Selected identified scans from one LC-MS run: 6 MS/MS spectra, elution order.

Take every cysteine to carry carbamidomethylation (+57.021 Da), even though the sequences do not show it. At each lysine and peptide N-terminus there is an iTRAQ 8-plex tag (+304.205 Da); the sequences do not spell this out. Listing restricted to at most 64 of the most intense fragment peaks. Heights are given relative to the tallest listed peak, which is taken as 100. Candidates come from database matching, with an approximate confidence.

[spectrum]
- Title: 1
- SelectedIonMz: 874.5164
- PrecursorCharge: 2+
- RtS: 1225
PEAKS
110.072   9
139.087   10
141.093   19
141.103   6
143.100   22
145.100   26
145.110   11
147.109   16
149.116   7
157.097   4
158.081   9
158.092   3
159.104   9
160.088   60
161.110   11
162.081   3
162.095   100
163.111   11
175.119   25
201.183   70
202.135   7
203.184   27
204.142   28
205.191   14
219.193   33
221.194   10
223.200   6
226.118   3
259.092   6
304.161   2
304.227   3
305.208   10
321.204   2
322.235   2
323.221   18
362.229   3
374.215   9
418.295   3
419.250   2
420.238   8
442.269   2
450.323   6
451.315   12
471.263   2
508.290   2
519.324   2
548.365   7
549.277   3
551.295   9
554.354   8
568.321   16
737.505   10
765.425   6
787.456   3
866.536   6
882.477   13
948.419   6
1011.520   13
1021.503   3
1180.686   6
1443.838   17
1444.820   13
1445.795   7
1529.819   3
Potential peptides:
1. KEGGSLPPQAR (good, 90%)
Theoretical neutral mass: 1747.0202 Da
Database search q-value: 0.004
Species: Homo sapiens
Measured neutral mass: 1747.018 Da
Marked peaks:
175.119: y1
374.215: y3
471.263: y4
568.321: y5
882.477: y9
1011.520: y10
737.505: b1
787.456: b10^2+
158.092: y1-NH3
551.295: y5-NH3

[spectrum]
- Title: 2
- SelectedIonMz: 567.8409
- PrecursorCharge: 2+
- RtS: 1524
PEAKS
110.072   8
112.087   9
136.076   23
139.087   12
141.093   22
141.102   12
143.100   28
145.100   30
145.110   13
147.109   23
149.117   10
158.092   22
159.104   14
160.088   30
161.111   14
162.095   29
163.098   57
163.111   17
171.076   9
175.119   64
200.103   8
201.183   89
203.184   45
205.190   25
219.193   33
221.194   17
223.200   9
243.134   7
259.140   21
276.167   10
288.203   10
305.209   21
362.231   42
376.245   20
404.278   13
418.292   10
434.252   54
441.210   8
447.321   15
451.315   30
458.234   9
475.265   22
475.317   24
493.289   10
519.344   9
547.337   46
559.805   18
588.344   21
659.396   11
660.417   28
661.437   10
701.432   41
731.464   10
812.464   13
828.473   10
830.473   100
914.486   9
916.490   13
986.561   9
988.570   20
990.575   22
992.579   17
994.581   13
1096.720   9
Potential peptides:
1. ELIAQTR (firm, 98%)
Theoretical neutral mass: 1133.6711 Da
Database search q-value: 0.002
Measured neutral mass: 1133.667 Da
Marked peaks:
175.119: y1
276.167: y2
475.265: y4
588.344: y5
701.432: y6
434.252: b1
547.337: b2
660.417: b3
731.464: b4
158.092: y1-NH3
259.140: y2-NH3
458.234: y4-NH3
519.344: a2
112.087: Imm-R-NH3

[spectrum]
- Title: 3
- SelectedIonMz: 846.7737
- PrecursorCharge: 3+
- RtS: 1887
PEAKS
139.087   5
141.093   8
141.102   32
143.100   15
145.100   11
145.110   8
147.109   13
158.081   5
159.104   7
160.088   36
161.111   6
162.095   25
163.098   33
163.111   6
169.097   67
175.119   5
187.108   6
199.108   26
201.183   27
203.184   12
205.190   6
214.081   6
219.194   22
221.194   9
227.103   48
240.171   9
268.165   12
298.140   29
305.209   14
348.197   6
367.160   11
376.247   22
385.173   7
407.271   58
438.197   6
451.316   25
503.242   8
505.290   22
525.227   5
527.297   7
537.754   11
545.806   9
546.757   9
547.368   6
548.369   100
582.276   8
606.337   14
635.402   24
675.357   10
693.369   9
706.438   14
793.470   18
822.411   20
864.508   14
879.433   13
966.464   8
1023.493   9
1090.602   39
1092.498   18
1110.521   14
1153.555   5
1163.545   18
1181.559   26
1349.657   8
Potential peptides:
1. AETSEGSGSAPAVPEASASPK (firm, 99%)
Theoretical neutral mass: 2537.3070 Da
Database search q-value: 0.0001
Species: Homo sapiens
Measured neutral mass: 2537.299 Da
Marked peaks:
451.316: y1
548.369: y2
635.402: y3
706.438: y4
793.470: y5
864.508: y6
1090.602: y8
545.806: y8^2+
376.247: b1
505.290: b2
606.337: b3
693.369: b4
822.411: b5
879.433: b6
966.464: b7
1023.493: b8
1110.521: b9
1181.559: b10
1349.657: b12
675.357: b4-H2O
1092.498: b9-H2O
1163.545: b10-H2O
1153.555: a10
141.102: AP-CO internal
169.097: AP internal
199.108: PE-CO internal
227.103: PE internal
268.165: PAV internal
298.140: PEA internal
385.173: PEAS internal
305.209: intact tag

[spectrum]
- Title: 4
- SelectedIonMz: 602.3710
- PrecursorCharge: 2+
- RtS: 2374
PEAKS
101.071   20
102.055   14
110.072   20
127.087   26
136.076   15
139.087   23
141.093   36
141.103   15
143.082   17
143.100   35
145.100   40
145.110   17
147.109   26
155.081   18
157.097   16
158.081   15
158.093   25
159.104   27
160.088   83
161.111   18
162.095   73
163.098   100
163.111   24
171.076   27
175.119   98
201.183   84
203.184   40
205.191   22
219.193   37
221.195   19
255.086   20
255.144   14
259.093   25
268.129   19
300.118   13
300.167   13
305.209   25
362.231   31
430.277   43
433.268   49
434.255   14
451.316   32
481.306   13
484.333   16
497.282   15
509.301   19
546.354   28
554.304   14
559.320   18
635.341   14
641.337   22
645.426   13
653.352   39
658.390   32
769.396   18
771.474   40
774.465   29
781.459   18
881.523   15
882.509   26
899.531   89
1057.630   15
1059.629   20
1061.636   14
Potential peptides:
1. QLVEIAAR (firm, 99%)
Theoretical neutral mass: 1202.7290 Da
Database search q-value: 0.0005
Species: Homo sapiens
Measured neutral mass: 1202.727 Da
Marked peaks:
175.119: y1
430.277: y4
559.320: y5
658.390: y6
771.474: y7
433.268: b1
546.354: b2
645.426: b3
774.465: b4
158.093: y1-NH3
300.167: y3-NH3
101.071: Imm-Q
102.055: Imm-E

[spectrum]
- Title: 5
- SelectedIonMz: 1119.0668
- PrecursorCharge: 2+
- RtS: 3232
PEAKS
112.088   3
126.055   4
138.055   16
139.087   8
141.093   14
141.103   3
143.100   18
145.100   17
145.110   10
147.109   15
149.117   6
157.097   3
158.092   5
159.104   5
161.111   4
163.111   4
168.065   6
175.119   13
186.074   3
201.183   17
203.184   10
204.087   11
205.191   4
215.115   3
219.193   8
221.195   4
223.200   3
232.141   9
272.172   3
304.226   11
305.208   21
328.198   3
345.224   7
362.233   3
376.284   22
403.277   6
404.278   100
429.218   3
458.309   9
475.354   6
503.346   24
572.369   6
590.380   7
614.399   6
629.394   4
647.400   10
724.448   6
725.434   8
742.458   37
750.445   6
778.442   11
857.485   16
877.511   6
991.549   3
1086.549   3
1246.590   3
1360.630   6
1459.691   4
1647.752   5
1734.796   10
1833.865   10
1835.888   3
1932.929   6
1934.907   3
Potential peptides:
1. VVSGMVNCNDDQGVLLGR (firm, 99%)
Theoretical neutral mass: 2236.1247 Da
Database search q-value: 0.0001
Species: Homo sapiens
Measured neutral mass: 2236.119 Da
Marked peaks:
175.119: y1
232.141: y2
345.224: y3
458.309: y4
614.399: y6
742.458: y7
857.485: y8
1086.549: y10
1246.590: y11
1360.630: y12
1459.691: y13
1647.752: y15
1734.796: y16
1833.865: y17
404.278: b1
503.346: b2
590.380: b3
647.400: b4
778.442: b5
877.511: b6
991.549: b7
158.092: y1-NH3
215.115: y2-NH3
328.198: y3-NH3
725.434: y7-NH3
572.369: b3-H2O
629.394: b4-H2O
376.284: a1
475.354: a2
750.445: a5
157.097: GV internal
112.088: Imm-R-NH3

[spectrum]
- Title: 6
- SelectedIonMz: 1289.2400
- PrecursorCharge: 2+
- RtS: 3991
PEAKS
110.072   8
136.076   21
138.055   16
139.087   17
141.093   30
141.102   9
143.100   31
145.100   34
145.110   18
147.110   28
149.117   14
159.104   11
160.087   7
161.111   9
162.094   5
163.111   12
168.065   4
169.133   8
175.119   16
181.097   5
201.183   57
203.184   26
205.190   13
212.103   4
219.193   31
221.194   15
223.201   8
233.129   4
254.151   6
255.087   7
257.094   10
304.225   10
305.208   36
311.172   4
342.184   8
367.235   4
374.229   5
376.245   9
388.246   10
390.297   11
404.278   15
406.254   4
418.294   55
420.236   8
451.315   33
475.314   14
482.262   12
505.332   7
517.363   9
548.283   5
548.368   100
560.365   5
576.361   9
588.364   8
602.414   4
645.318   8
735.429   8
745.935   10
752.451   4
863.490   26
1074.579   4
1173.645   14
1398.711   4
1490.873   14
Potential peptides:
1. IGPYQPNVPVGIDYVIPK (good, 90%)
Theoretical neutral mass: 2576.4828 Da
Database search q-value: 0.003
Species: Homo sapiens
Measured neutral mass: 2576.465 Da
Marked peaks:
451.315: y1
548.368: y2
752.451: y11^2+
418.294: b1
475.314: b2
735.429: b4
863.490: b5
1074.579: b7
1173.645: b8
390.297: a1
254.151: PVG internal
311.172: PNV internal
367.235: PVGI internal
645.318: PVGIDY internal
136.076: Imm-Y
305.208: intact tag

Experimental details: Material from Homo sapiens was analysed. Recorded for this sample: material: uterosacral ligament connective tissue. Digested with trypsin. The mass spectrometer used for acquisition was Q Exactive.